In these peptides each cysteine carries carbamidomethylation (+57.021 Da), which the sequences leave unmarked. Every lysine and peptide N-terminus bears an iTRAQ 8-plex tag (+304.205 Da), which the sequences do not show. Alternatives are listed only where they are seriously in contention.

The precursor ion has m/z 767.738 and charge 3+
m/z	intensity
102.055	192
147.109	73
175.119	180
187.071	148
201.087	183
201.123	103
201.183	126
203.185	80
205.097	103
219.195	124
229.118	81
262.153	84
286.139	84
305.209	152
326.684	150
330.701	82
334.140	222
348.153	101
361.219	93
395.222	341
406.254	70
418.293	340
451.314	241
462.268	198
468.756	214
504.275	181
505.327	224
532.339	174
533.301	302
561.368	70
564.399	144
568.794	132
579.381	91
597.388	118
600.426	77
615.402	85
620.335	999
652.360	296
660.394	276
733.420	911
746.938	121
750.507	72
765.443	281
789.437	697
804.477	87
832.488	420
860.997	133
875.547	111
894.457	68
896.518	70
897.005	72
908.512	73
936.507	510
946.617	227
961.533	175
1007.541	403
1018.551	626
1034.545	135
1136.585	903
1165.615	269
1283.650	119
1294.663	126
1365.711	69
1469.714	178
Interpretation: LNQEFAQ(deam)FGEVLSATVSR (near certain, 99%)
Mods: deamidation on Q7
Elemental formula: C95[13C]7H161N26[15N]O33
Calculated monoisotopic mass: 2300.1955 Da
Explained intensity: 68%
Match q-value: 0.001
From protein: RRM domain-containing protein (PTTT1_LOCUS36835, A0A8J9T1G1)
Residues: 232-249
Precursor neutral mass: 2300.192 Da
Residues the ladder does not order: none
Fragment assignments: Imm-E = 102.055, y(1)+ = 175.119, GE internal = 187.071, AQ(deam) internal = 201.087, LS internal = 201.123, FG internal = 205.097, EV internal = 229.118, y(2)+ = 262.153, GEV internal = 286.139, Q(deam)FG internal = 334.140, EFA internal = 348.153, y(3)+ = 361.219, b(1)+ = 418.293, y(4)+ = 462.268, b(2)+ = 532.339, y(5)+ = 533.301, y(6)+ = 620.335, b(3)+ = 660.394, y(7)+ = 733.420, b(4)+ = 789.437, y(8)+ = 832.488, a(5)+ = 908.512, b(5)+ = 936.507, y(9)+ = 961.533, b(6)+ = 1007.541, y(10)+ = 1018.551, b(7)+ = 1136.585, y(11)+ = 1165.615, b(8)+ = 1283.650, y(12)+ = 1294.663, y(13)+ = 1365.711, b(10)+ = 1469.714

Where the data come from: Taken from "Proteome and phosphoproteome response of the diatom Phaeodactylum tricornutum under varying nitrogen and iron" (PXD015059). The biological material was derived from Phaeodactylum tricornutum. Conditions of this sample: material: cells. Protease used: trypsin. Instrument for these spectra: LTQ Orbitrap Velos.